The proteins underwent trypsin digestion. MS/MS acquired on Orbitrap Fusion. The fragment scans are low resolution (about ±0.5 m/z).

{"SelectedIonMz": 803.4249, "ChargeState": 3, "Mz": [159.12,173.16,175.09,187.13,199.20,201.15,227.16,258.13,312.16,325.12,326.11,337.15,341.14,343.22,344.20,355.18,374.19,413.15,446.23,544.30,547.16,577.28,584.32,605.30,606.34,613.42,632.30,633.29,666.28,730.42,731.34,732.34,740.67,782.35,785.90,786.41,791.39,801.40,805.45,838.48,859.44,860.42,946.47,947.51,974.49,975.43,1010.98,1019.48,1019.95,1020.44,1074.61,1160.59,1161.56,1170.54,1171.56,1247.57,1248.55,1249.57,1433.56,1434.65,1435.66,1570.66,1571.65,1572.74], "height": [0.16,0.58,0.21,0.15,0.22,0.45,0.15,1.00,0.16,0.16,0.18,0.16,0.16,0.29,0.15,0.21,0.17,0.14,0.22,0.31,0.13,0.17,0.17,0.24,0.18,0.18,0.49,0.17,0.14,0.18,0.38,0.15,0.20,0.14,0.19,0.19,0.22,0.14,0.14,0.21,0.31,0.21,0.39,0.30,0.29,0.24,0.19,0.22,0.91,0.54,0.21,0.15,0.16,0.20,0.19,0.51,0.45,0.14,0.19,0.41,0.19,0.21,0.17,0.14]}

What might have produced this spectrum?
SLGLPGLSIHWSTISQVGEAAER
How sure: confident
Could also be: nothing close

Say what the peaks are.
m/z 159.12: W immonium
m/z 173.16: a2
m/z 175.09: y1
m/z 201.15: b2
m/z 258.13: b3
m/z 343.22: a4
m/z 446.23: y4
m/z 632.30: y6
m/z 633.29: y6 13C
m/z 731.34: y7
m/z 732.34: y7 13C
m/z 785.90: y14++
m/z 838.48: b9
m/z 859.44: y8
m/z 860.42: y8 13C
m/z 946.47: y9
m/z 1019.95: y19++
m/z 1160.59: y11
m/z 1161.56: b11 or y22++
m/z 1247.57: y12
m/z 1248.55: y12 13C
m/z 1433.56: y13
m/z 1570.66: y14
m/z 1571.65: y14 13C

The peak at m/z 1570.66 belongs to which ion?
The ion observed at m/z 1570.66 is y14. It represents the last 14 residues (HWSTISQVGEAAER), charge 1+.

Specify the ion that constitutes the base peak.
The ion b3 accounts for m/z 258.13: the first 3 residues (SLG), charge 1+.

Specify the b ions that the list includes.
b2, b3 and b9.